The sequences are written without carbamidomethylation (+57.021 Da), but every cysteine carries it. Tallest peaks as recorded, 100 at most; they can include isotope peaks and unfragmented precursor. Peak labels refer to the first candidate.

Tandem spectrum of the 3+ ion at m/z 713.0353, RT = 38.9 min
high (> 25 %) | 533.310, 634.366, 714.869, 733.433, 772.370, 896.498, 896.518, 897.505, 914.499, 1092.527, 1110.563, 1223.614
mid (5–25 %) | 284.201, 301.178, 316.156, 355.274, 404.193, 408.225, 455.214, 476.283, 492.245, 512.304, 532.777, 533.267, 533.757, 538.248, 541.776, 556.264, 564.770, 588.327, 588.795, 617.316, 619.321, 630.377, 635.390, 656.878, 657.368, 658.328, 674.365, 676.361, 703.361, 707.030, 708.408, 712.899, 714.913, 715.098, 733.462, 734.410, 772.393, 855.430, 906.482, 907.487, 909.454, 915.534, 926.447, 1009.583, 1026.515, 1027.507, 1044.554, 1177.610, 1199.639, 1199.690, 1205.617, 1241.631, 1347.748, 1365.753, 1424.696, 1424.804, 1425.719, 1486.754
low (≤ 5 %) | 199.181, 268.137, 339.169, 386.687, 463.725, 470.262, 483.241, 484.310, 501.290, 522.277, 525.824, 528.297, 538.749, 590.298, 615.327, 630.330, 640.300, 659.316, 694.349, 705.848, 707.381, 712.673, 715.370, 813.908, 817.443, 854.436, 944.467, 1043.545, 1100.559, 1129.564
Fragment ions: y_4 (476.28), y_5 +G (533.31), y_6 +T (634.37), y_7 +V (733.43), y_8 +Y (896.50), y_9 +L (1009.58), y_13 (1365.75), b_6 (658.33), b_7 +N (772.37), b_7++ (386.69), b_9 +PG (926.45), b_9++ (463.73), b_10 +T (1027.51), b_11++ +T (564.77), b_12 +L (1241.63), y_13-H2O (1347.75), y_13-H2O++ (674.37), b_9-NH3++ (455.21), b_11-NH3++ (556.26), b_12-H2O (1223.61), b_13-NH3++ (694.35), b_14-NH3 (1486.75), a_6 (630.33), precursor-H2O+++ (707.03), internal SEV (316.16), y_8 M+1 (897.51)
First choice: GRSEVENPGTTLYVTGLSTR [highly likely, 90%]
Modifications: none | Precursor error: +1.4 ppm | Bonds covered: 10 of 19 | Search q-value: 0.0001 | Precursor neutral mass: 2136.084 Da

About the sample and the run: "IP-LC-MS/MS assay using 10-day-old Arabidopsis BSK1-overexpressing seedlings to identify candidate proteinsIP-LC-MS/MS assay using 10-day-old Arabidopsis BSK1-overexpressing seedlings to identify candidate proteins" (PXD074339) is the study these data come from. The sample under study is from Arabidopsis thaliana. The study seeks proteins that interact with the kinase BSK1 in Arabidopsis. Peptides were generated by digestion with trypsin. Acquisition: CID on timsTOF Pro.